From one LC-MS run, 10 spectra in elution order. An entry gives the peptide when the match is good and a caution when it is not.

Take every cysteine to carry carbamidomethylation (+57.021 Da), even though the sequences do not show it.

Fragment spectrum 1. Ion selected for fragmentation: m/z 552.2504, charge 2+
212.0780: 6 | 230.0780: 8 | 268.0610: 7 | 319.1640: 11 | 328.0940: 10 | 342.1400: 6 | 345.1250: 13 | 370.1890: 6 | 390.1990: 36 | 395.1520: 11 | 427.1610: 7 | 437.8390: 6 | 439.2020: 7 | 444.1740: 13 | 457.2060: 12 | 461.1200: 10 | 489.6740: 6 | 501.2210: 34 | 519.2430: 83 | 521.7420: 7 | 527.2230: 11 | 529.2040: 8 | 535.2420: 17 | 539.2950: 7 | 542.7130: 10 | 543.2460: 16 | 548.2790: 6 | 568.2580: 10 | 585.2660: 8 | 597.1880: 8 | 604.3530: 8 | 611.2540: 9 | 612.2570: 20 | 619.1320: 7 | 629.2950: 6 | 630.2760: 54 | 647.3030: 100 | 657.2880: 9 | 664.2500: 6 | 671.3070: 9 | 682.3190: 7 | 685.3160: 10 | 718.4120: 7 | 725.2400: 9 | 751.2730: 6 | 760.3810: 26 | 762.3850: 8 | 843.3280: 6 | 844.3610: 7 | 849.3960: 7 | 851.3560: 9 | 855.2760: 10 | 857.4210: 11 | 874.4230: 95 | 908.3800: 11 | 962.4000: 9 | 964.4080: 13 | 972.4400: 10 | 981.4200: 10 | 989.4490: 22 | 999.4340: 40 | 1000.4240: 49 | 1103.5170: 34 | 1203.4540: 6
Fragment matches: 319.1640 is y3 +DGK; 390.1990 is y4 +A; 519.2430 is y5 +E; 647.3030 is y6 +Q; 760.3810 is y7 +L; 874.4230 is y8 +N; 989.4490 is y9 +D; 230.0780 is b2 +ND; 457.2060 is b4 +NL; 585.2660 is b5 +Q; 629.2950 is y6-H2O; 630.2760 is y6-NH3; 972.4400 is y9-NH3; 543.2460 is parent-H2O^2; 444.1740 is internal QEAD
Likeliest peptide: NDNLQEADGK
Assignment confidence: 99%
Could also be: -

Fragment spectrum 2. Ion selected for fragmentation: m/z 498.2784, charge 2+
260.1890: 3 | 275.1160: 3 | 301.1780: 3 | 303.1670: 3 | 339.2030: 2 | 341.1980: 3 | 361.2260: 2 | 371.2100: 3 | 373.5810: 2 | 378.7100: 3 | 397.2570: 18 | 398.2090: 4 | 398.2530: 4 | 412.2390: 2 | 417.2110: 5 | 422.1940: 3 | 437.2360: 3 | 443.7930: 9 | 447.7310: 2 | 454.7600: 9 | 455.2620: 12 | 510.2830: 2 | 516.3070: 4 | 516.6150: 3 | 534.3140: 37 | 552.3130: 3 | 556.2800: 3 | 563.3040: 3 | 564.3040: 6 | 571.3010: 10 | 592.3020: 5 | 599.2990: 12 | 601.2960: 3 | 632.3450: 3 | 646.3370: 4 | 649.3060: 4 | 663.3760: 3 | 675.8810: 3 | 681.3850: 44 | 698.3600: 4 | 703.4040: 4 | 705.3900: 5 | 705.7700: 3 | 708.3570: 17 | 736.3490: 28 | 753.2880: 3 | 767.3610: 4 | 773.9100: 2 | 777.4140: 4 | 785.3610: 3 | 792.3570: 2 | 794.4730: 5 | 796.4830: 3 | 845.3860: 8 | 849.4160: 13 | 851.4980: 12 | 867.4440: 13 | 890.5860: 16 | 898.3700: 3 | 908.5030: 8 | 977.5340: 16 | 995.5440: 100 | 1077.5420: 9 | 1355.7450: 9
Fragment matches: 397.2570 is y3 +HIK; 534.3140 is y4 +H; 681.3850 is y5 +F; 341.1980 is y5^2; 794.4730 is y6 +L; 851.4980 is y7 +G; 908.5030 is y8 +G; 454.7600 is y8^2; 599.2990 is b6; 736.3490 is b7 +H; 516.3070 is y4-H2O; 571.3010 is a6; 708.3570 is a7; 995.5440 is parent; 422.1940 is internal FHH
Likeliest peptide: SGGLFHHIK
Assignment confidence: 99%
Could also be: -

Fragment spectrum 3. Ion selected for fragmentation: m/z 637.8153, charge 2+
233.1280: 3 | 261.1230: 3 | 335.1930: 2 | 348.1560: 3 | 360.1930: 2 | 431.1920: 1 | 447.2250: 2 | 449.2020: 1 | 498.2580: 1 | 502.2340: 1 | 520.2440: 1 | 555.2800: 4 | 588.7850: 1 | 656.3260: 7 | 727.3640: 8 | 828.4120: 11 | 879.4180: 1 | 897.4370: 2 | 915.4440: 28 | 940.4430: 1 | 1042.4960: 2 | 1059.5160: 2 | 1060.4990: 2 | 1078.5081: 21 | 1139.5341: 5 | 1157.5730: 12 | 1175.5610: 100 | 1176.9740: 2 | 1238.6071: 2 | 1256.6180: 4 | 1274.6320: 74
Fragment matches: 335.1930 is y3 +TSK; 498.2580 is y4 +Y; 555.2800 is y5 +G; 656.3260 is y6 +T; 727.3640 is y7 +A; 828.4120 is y8 +T; 915.4440 is y9 +S; 1078.5081 is y10 +Y; 1175.5610 is y11 +P; 360.1930 is b3 +VPY; 447.2250 is b4 +S; 940.4430 is b9; 897.4370 is y9-H2O; 1060.4990 is y10-H2O; 1274.6320 is parent; 233.1280 is internal PY-CO; 261.1230 is internal PY; 348.1560 is internal PYS; 449.2020 is internal PYST; 520.2440 is internal PYSTA
Likeliest peptide: VPYSTATGYTSK
Assignment confidence: 99%
Could also be: -

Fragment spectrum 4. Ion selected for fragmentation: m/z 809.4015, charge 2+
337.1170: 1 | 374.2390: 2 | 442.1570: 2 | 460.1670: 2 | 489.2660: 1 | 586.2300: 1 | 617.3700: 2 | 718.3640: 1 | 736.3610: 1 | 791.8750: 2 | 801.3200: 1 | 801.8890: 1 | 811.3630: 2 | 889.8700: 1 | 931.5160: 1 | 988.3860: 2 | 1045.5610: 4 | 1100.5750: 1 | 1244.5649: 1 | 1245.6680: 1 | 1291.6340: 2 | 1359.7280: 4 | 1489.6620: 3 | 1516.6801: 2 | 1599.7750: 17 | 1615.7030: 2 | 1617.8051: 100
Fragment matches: 374.2390 is y3 +INK; 489.2660 is y4 +D; 617.3700 is y5 +K; 931.5160 is y8 +NSL; 1045.5610 is y9 +N; 1245.6680 is y11 +SI; 1359.7280 is y12 +N; 460.1670 is b4; 1244.5649 is b11; 736.3610 is b13^2 +IN; 442.1570 is b4-H2O; 1617.8051 is parent
Likeliest peptide: EENSINNSLKDINK
Assignment confidence: 90%
Could also be: -

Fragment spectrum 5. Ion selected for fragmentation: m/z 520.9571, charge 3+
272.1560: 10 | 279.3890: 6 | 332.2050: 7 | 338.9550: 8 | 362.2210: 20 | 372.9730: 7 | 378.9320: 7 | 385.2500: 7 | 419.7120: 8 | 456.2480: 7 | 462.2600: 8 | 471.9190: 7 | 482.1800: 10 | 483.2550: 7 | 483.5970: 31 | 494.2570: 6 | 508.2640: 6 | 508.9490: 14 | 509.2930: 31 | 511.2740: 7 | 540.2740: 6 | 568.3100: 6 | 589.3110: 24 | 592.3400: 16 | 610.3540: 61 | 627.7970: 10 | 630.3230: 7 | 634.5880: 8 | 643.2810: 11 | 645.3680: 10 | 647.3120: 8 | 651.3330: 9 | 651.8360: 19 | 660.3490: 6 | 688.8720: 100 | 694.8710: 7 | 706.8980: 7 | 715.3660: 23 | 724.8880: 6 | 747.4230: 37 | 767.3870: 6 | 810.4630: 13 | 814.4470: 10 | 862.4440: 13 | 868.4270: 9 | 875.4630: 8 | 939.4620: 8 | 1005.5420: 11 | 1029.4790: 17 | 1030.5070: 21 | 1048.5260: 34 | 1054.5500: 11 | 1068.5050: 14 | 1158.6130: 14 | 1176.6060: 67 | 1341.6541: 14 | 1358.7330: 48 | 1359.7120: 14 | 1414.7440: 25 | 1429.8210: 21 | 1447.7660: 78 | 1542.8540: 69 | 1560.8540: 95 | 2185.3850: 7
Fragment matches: 610.3540 is y5; 747.4230 is y6 +H; 862.4440 is y7 +D; 1048.5260 is y8 +W; 1176.6060 is y9 +K; 688.8720 is y11^2 +SL; 1447.7660 is y12 +A; 272.1560 is b3 +LAS; 385.2500 is b4 +L; 814.4470 is b7 +KWD; 1414.7440 is b12; 592.3400 is y5-H2O; 1030.5070 is y8-H2O; 1158.6130 is y9-H2O; 1358.7330 is y11-H2O; 1359.7120 is y11-NH3; 1560.8540 is parent
Likeliest peptide: LASLKWDHTFSKK
Assignment confidence: 99%
Could also be: -

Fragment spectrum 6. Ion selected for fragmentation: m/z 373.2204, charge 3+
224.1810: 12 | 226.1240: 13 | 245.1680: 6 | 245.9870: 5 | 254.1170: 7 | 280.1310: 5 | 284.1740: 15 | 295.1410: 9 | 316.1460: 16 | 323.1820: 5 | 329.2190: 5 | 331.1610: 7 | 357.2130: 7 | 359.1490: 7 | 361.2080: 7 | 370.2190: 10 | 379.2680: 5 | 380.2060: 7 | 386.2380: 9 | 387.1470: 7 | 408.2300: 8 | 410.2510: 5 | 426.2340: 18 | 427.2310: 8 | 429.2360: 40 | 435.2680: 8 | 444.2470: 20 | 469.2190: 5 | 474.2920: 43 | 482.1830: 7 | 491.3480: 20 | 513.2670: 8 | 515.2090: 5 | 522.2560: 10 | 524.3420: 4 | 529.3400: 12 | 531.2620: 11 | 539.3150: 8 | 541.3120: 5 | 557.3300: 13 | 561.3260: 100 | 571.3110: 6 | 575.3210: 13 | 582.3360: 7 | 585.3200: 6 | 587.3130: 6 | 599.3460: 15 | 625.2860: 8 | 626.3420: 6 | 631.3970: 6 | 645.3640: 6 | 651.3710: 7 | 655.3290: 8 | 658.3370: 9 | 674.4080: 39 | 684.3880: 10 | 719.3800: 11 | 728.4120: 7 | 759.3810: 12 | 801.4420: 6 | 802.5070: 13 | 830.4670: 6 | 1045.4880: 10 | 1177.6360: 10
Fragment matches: 361.2080 is y3 +DVK; 474.2920 is y4 +L; 561.3260 is y5 +S; 674.4080 is y6 +L; 802.5070 is y7 +K; 316.1460 is b3 +ISD; 444.2470 is b4 +K; 557.3300 is b5 +L; 426.2340 is b4-H2O; 539.3150 is b5-H2O; 370.2190 is b7-H2O^2; 329.2190 is internal KLS; 331.1610 is internal SDK; 357.2130 is internal DKL; 429.2360 is internal LSLD
Likeliest peptide: ISDKLSLDVK
Assignment confidence: 98%
Could also be: -

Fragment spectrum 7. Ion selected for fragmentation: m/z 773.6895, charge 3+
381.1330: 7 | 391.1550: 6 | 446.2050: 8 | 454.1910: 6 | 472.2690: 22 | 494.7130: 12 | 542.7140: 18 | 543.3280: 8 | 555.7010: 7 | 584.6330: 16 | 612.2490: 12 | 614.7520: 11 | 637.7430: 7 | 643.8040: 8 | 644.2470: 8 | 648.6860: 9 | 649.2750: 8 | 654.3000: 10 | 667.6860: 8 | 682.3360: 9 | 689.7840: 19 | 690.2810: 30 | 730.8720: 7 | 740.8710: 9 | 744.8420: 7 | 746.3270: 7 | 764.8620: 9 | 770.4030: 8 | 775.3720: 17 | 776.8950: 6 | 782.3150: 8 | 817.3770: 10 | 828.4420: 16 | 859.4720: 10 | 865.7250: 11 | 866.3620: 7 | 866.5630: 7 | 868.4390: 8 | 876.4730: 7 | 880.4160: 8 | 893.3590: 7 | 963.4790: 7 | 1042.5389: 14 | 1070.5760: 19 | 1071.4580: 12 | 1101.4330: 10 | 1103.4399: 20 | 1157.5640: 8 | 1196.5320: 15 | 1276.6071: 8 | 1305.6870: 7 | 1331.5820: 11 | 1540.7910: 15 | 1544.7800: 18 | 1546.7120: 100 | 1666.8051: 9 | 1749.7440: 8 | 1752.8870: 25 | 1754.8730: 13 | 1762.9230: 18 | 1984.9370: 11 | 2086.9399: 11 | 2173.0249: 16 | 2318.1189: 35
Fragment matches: 472.2690 is y4; 828.4420 is y8; 1070.5760 is y10 +EI; 1984.9370 is y18; 644.2470 is b6; 391.1550 is b7^2 +H; 689.7840 is b12^2; 746.3270 is b13^2 +I; 454.1910 is b4-H2O; 542.7140 is b10-H2O^2; 690.2810 is b12^2 M+1
Likeliest peptide: NGYHGDHAYSFEIGEVAPEVK
Assignment confidence: 90%
Could also be: -

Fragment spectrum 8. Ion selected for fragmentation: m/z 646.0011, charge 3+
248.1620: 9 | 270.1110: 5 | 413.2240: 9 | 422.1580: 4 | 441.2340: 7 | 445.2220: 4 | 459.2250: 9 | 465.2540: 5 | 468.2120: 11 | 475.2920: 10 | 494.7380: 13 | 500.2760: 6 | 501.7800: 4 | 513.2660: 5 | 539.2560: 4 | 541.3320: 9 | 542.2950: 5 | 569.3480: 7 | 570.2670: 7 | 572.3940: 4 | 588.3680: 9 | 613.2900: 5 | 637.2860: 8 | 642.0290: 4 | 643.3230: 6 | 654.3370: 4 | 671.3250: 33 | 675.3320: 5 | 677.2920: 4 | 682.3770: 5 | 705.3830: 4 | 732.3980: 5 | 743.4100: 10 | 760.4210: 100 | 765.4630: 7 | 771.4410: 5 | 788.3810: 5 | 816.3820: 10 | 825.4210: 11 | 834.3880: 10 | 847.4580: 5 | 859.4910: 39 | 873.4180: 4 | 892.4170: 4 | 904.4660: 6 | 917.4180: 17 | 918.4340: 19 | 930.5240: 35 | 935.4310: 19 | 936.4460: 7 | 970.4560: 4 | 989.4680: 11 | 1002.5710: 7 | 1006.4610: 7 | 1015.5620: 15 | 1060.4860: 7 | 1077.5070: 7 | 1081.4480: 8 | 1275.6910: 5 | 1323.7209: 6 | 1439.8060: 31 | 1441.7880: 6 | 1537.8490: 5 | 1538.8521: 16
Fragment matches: 248.1620 is y2 +TK; 475.2920 is y4 +NL; 588.3680 is y5 +I; 760.4210 is y7 +DG; 859.4910 is y8 +V; 930.5240 is y9 +A; 671.3250 is b6; 834.3880 is b7 +Y; 935.4310 is b8 +T; 1006.4610 is b9 +A; 1077.5070 is b10 +A; 816.3820 is b7-H2O; 917.4180 is b8-H2O; 422.1580 is internal EEY; 441.2340 is internal PTIE
Likeliest peptide: TPTIEEYTAAVDGINLTK
Assignment confidence: 99%
Could also be: -

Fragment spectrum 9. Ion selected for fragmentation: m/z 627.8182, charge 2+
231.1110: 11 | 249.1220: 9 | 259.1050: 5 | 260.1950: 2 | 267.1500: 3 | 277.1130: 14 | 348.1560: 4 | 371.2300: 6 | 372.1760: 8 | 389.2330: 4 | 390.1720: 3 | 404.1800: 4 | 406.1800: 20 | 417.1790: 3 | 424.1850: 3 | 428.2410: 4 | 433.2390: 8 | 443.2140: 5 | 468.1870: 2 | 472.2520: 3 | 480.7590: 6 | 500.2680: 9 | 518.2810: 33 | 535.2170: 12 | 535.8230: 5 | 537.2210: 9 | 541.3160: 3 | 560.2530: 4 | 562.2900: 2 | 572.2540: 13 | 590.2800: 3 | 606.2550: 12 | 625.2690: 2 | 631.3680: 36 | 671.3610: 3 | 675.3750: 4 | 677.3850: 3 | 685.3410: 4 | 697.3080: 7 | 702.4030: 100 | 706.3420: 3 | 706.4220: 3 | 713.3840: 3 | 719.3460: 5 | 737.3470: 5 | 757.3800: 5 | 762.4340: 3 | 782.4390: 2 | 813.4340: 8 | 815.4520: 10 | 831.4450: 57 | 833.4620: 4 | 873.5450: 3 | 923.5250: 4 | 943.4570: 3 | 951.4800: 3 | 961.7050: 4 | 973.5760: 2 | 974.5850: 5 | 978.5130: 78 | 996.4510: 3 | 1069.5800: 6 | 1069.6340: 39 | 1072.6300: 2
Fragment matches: 260.1950 is y2 +LK; 389.2330 is y3 +E; 518.2810 is y4 +E; 631.3680 is y5 +I; 702.4030 is y6 +A; 831.4450 is y7 +E; 978.5130 is y8 +F; 277.1130 is b2 +EF; 424.1850 is b3 +F; 737.3470 is b6 +EAI; 371.2300 is y3-H2O; 500.2680 is y4-H2O; 813.4340 is y7-H2O; 480.7590 is y8-H2O^2; 259.1050 is b2-H2O; 406.1800 is b3-H2O; 535.2170 is b4-H2O; 606.2550 is b5-H2O; 719.3460 is b6-H2O; 249.1220 is a2; 348.1560 is internal FEA; 372.1760 is internal IEE; 443.2140 is internal EAIE
Likeliest peptide: EFFEAIEELK
Assignment confidence: 99%
Could also be: -

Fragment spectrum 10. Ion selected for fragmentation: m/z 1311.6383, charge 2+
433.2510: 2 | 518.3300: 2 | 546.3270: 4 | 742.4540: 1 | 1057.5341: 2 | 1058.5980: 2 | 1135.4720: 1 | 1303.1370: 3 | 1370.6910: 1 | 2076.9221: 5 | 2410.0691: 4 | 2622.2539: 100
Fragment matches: 2076.9221 is y19; 2410.0691 is y22 +YGI; 433.2510 is b4; 546.3270 is b5 +I; 742.4540 is b7 +PV; 518.3300 is a5; 1303.1370 is parent-NH3^2; 2622.2539 is parent
Likeliest peptide: LVYGIPVGSYLYNTTSGNDSQSMR
Assignment confidence: 60%
Could also be: other, probability 40%

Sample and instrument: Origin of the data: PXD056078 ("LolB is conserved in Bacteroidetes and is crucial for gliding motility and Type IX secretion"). Biological source: Flavobacterium johnsoniae. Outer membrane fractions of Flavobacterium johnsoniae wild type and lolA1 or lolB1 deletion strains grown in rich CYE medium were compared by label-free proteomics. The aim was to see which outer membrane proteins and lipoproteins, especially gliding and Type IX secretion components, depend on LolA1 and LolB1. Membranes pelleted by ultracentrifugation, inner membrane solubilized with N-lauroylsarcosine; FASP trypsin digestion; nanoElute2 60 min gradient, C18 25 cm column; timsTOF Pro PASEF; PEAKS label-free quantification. Proteolysis was carried out with trypsin. These spectra were measured on timsTOF Pro.